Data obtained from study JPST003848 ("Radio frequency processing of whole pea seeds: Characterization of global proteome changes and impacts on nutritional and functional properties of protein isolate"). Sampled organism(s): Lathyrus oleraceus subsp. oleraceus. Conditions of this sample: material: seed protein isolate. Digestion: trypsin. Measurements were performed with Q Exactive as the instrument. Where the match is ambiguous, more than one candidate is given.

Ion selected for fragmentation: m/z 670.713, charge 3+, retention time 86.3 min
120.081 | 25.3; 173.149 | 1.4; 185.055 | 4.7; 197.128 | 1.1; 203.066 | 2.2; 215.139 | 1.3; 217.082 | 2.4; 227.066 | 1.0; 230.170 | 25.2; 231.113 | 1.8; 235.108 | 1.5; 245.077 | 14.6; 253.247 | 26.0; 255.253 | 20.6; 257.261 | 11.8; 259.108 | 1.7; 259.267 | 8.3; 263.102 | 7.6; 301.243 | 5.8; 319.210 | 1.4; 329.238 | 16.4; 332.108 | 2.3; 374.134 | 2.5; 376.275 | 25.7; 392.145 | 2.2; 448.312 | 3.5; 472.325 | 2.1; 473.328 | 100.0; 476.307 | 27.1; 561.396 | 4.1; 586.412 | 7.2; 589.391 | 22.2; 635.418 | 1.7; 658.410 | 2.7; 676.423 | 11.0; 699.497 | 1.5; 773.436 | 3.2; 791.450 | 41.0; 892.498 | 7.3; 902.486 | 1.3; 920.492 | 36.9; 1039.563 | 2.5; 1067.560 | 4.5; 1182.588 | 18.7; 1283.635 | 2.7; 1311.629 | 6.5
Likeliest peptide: (tmt)-VFISDEFDELLPK(tmt)
Est. probability: 99%
Competing matches: none
Theoretical neutral mass: 2009.1127 Da
Backbone bonds with an ion: 12 of 12
Precursor neutral mass: 2009.117 Da
Order not fixed by the main ion series: none
Assignments:
- y2, 473.328
- b5, 791.450
- b6, 920.492
- b2, 476.307
- y1, 376.275
- Imm-F, 120.081
- cleaved tag, 230.170
- b3, 589.391
- b8, 1182.588
- b1, 329.238
- int(DE), 245.077
- b4, 676.423
- int(FD), 263.102
- a6, 892.498
- y3, 586.412
- b9, 1311.629
- a1, 301.243
- int(SD-H2O), 185.055
- b7, 1067.560
- a3, 561.396
- a2, 448.312
- b5-H2O, 773.436
- b4-H2O, 658.410
- a9, 1283.635
- a7, 1039.563
- int(DEF-H2O), 374.134
- int(DE-CO), 217.082
- int(SDE), 332.108
- int(DEF), 392.145
- int(SD), 203.066
- int(FD-CO), 235.108
- y4, 699.497
- b6-H2O, 902.486
- int(DE-H2O), 227.066